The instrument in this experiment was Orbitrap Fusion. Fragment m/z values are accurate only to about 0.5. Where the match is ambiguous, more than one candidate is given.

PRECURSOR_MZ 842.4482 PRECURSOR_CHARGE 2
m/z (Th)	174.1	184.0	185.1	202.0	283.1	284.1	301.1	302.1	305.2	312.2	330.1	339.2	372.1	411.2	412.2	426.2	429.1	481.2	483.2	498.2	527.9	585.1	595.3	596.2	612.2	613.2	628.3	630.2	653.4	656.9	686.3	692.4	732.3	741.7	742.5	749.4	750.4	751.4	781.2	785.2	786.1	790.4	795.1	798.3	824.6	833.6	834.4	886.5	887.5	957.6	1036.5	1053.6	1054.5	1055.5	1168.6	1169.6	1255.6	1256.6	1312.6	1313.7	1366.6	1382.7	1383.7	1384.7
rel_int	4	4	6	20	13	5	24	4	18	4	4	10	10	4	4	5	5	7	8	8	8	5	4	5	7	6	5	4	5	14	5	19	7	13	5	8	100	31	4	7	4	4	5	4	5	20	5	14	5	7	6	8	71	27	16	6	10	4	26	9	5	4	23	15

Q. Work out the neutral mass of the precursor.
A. Taking the proton mass 1.00728 off the m/z and then multiplying by 2 gives 1682.882 Da.

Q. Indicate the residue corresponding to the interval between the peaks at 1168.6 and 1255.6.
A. The gap amounts to 87.0; the matching residue is serine (S) at residue mass 87.0.

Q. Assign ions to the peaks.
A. 339.2 = y_3 +PGR[+10.0083], 426.2 = y_4 +S, 483.2 = y_5 +G, 596.2 = y_6 +L, 653.4 = y_7 +G, 750.4 = y_8 +P, 886.5 = y_9 +K[+8.0142], 957.6 = y_10 +A, 1054.5 = y_11 +P, 527.9 = y_11²⁺, 1168.6 = y_12 +N, 1255.6 = y_13 +S, 628.3 = y_13²⁺, 1312.6 = y_14 +G, 656.9 = y_14²⁺, 1383.7 = y_15 +A, 692.4 = y_15²⁺, 202.0 = b_2 +NS, 301.1 = b_3 +V, 372.1 = b_4 +A, 429.1 = b_5 +G, 630.2 = b_7 +SN, 798.3 = b_9 +PA, 732.3 = y_8-H2O, 1036.5 = y_11-H2O, 1366.6 = y_15-NH3, 184.0 = b_2-H2O, 283.1 = b_3-H2O, 411.2 = b_5-H2O, 412.2 = b_5-NH3, 498.2 = b_6-H2O, 612.2 = b_7-H2O, 781.2 = b_9-NH3, 174.1 = a_2, 833.6 = prec-H2O²⁺, 751.4 = y_8+i, 887.5 = y_9+i, 1055.5 = y_11+i, 1169.6 = y_12+i, 1256.6 = y_13+i, 1313.7 = y_14+i, 1384.7 = y_15+i

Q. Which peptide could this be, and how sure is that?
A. NSVAGSNPAK[+8.0142]PGLGSPGR[+10.0083] (prob. 99%)

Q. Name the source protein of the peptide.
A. Ankyrin repeat and LEM domain-containing protein 2 (ANKLE2, Q86XL3), residues 900 to 917.

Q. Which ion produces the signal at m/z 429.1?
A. The signal at m/z 429.1 is annotated b_5: the first 5 residues (NSVAG), charge 1+.